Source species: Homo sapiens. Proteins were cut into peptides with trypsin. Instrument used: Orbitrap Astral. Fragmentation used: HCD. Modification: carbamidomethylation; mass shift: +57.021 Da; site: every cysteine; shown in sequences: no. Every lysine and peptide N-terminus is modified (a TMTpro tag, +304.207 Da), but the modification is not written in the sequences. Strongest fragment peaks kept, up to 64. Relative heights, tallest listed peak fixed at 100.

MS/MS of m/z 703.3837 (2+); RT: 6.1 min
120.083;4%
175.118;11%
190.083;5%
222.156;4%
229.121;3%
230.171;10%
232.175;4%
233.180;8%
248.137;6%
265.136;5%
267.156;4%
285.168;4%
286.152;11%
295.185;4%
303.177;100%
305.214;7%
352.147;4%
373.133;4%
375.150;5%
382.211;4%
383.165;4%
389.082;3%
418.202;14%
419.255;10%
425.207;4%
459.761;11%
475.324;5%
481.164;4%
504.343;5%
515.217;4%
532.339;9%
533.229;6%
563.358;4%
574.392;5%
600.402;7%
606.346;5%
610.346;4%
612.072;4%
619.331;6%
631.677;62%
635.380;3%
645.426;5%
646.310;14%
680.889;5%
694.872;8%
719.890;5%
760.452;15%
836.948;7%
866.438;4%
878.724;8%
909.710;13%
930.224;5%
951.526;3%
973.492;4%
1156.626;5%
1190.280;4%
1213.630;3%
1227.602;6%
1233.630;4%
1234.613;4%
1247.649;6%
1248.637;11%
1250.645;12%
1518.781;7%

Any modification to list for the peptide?
None.

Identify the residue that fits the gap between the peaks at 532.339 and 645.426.
The interval measures 113.087 and matches leucine or isoleucine (L/I), residue mass 113.084.

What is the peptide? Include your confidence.
NLIDLDDQR
Certainty: 99%

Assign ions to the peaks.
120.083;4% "?"
175.118;11% "y1"
190.083;5% "?"
222.156;4% "?"
229.121;3% "?"
230.171;10% "?"
232.175;4% "?"
233.180;8% "?"
248.137;6% "?"
265.136;5% "?"
267.156;4% "?"
285.168;4% "y2-18"
286.152;11% "y2-17"
295.185;4% "?"
303.177;100% "y2"
305.214;7% "tag ion"
352.147;4% "?"
373.133;4% "?"
375.150;5% "?"
382.211;4% "?"
383.165;4% "?"
389.082;3% "?"
418.202;14% "y3"
419.255;10% "b1"
425.207;4% "?"
459.761;11% "?"
475.324;5% "?"
481.164;4% "?"
504.343;5% "a2"
515.217;4% "y4-18"
532.339;9% "b2"
533.229;6% "y4"
563.358;4% "?"
574.392;5% "?"
600.402;7% "?"
606.346;5% "?"
610.346;4% "?"
612.072;4% "?"
619.331;6% "?"
631.677;62% "?"
635.380;3% "?"
645.426;5% "b3"
646.310;14% "y5"
680.889;5% "?"
694.872;8% "precursor-17(2+)"
719.890;5% "?"
760.452;15% "b4"
836.948;7% "?"
866.438;4% "?"
878.724;8% "?"
909.710;13% "?"
930.224;5% "?"
951.526;3% "?"
973.492;4% "?"
1156.626;5% "?"
1190.280;4% "?"
1213.630;3% "b8-18"
1227.602;6% "?"
1233.630;4% "?"
1234.613;4% "?"
1247.649;6% "?"
1248.637;11% "?"
1250.645;12% "?"
1518.781;7% "?"

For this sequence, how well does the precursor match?
The mass error is -0.4 ppm, as the calculated m/z is 703.3840.

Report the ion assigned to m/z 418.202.
m/z 418.202, ion y3, the last 3 residues (DQR), charge 1+.